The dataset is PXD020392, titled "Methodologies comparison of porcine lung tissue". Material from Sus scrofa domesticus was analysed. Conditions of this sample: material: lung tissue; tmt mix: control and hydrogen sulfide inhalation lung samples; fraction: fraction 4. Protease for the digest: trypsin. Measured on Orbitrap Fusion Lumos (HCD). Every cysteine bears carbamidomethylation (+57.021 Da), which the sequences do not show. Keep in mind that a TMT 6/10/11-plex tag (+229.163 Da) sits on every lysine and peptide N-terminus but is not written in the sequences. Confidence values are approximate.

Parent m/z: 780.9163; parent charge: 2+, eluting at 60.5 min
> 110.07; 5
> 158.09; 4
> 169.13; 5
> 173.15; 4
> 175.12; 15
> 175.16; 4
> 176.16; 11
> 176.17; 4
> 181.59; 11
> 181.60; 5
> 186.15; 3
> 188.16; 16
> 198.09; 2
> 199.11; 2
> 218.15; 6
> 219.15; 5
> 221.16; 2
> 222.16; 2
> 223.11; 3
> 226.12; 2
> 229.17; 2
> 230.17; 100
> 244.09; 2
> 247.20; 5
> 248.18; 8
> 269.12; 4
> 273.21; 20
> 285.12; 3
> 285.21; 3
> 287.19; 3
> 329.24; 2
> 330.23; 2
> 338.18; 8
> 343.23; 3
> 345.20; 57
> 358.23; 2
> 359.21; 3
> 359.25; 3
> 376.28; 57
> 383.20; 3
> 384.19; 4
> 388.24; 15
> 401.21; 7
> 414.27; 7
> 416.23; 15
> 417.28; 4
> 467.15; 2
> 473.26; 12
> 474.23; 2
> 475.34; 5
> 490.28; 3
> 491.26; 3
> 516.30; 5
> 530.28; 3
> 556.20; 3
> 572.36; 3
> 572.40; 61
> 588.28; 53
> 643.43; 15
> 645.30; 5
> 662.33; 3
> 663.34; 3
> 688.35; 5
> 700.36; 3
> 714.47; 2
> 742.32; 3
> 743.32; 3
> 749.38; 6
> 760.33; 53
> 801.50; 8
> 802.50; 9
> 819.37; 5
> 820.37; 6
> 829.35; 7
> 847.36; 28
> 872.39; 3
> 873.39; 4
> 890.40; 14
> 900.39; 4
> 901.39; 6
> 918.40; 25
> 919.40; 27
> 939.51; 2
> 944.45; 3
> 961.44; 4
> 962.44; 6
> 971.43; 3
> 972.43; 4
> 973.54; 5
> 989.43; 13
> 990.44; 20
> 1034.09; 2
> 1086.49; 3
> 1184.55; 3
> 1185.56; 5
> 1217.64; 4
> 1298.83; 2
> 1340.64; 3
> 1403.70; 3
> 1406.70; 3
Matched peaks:
230.17,cleaved tag
572.40,y3
345.20,b1
376.28,y1
588.28,b4
760.33,b6
847.36,b7
919.40,b8 M+1
918.40,b8
416.23,b2
388.24,a2
643.43,y4
890.40,a8
989.43,b9
473.26,b3
801.50,y6
829.35,b7-18
1185.56,b11
819.37,a7
645.30,b5
475.34,y2
973.54,y8
900.39,b8-18
961.44,a9
359.25,y1-17
1086.49,b10
971.43,b9-18
742.32,b6-18
244.09,internal-AGD
714.47,y5
Top hit: DAGDGDSAAPVK
Reliability: confident
Modifications: only the fixed ones
Intensity explained: 65%
Bonds covered: 11 of 11
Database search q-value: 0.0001
From protein: Golgin B1 (GOLGB1, A0A0B8RVV9)
Species: Sus scrofa
Observed mass: 1559.818 Da
Stretches of unproven order: none